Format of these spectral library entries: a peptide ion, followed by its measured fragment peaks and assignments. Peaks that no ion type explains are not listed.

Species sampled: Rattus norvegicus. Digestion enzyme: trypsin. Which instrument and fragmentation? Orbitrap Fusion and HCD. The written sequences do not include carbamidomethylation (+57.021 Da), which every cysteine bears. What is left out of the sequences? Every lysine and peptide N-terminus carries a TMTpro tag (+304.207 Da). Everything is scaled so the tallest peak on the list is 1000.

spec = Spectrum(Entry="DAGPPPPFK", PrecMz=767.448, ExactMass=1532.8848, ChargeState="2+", mz=np.array([195.1126, 252.1341, 305.2142, 396.7503, 420.2412, 445.2766, 451.3197, 463.2827, 491.2780, 493.8031, 520.3047, 530.2889, 536.2870, 548.2996, 598.3881, 617.3572, 645.3521, 695.4406, 714.4100, 742.4048, 758.4426, 792.4933, 889.5461, 986.5985, 1043.6210, 1055.5840, 1083.5775, 1114.6564]), intensity=np.array([50, 52, 275, 170, 632, 78, 393, 104, 291, 95, 56, 66, 42, 909, 83, 45, 580, 416, 100, 165, 38, 1000, 689, 330, 133, 44, 38, 73]), label=["int PP", "int GPP", "cleaved tag", "y4(2+)", "b1", "y5(2+)", "y1", "a2", "b2", "y6(2+)", "a3", "b3-H2O", "int PPPPF", "b3", "y2", "a4", "b4", "y3", "a5", "b5", "parent-H2O(2+)", "y4", "y5", "y6", "y7", "a8", "b8", "y8"])
Estimated confidence: 99%

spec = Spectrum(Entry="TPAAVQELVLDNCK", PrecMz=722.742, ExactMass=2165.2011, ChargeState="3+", mz=np.array([185.1648, 213.1597, 228.1343, 230.1137, 240.0980, 243.1338, 258.1084, 305.2144, 306.1789, 339.2031, 357.1769, 371.1926, 406.2622, 451.3200, 574.3519, 596.3036, 611.3510, 617.3946, 645.3890, 708.3672, 716.4619, 725.3937, 744.4576, 823.3946, 840.4203, 872.5167, 936.4786, 953.5046, 1001.5582, 1052.5747, 1114.6417]), intensity=np.array([41, 28, 143, 49, 58, 27, 368, 133, 28, 32, 81, 51, 247, 328, 231, 27, 148, 36, 1000, 29, 32, 198, 558, 67, 155, 62, 46, 169, 120, 47, 42]), label=["int LV-CO", "int LV", "int VQ", "int QE-CO", "int QE-H2O", "int EL", "int QE", "cleaved tag", "y2(2+)", "int PAAV", "int VQE", "int QEL", "b1", "y1", "b3", "int PAAVQE", "y2", "a4", "b4", "y3-NH3", "a5", "y3", "b5", "y4-NH3", "y4", "b6", "y5-NH3", "y5", "b7", "y6", "b8"])
Estimated confidence: 99%